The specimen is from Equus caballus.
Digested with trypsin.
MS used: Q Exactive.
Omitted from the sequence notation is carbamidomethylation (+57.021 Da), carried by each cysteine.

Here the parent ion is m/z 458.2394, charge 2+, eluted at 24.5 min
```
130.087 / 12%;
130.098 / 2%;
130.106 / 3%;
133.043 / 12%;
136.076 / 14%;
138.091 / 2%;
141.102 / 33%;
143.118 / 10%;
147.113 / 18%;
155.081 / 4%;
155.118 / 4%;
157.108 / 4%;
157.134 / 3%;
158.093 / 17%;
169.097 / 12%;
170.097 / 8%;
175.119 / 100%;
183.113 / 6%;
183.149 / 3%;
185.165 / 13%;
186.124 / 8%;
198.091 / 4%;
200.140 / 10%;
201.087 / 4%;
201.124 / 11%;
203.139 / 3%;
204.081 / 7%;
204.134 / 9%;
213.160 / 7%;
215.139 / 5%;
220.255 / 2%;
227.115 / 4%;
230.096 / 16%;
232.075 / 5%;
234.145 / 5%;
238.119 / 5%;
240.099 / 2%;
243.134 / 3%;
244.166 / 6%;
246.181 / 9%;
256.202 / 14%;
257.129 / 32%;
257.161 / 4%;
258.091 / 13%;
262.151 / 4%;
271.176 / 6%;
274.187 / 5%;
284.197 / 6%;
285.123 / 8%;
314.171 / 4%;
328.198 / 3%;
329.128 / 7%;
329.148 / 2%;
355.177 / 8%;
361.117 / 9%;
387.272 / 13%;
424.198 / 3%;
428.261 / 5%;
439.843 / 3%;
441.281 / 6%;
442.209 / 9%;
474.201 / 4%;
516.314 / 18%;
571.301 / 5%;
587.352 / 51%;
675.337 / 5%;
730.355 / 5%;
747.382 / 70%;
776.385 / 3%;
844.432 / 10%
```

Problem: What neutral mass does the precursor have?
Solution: 914.464 Da; that is (m/z − 1.00728) times 2.

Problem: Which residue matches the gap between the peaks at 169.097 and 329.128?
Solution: Measured gap 160.031 versus residue mass 160.031: a match to cysteine (C) with carbamidomethylation.

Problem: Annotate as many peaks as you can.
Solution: 175.119 is y1+; 274.187 is y2+; 387.272 is y3+; 516.314 is y4+; 587.352 is y5+; 747.382 is y6+; 844.432 is y7+; 169.097 is b2+; 329.128 is b3+; 157.108 is y1-H2O+; 158.093 is y1-NH3+; 257.161 is y2-NH3+; 730.355 is y6-NH3+; 141.102 is a2+; 185.165 is int LV-CO; 201.087 is int AE; 204.081 is int CA-CO; 213.160 is int LV; 215.139 is int EL-CO; 230.096 is int PC-CO; 232.075 is int CA; 243.134 is int EL; 258.091 is int PC; 314.171 is int AEL; 361.117 is int CAE; 474.201 is int CAEL; 133.043 is imm(C(cam))

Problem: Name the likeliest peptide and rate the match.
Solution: {"APCAELVR": "high"}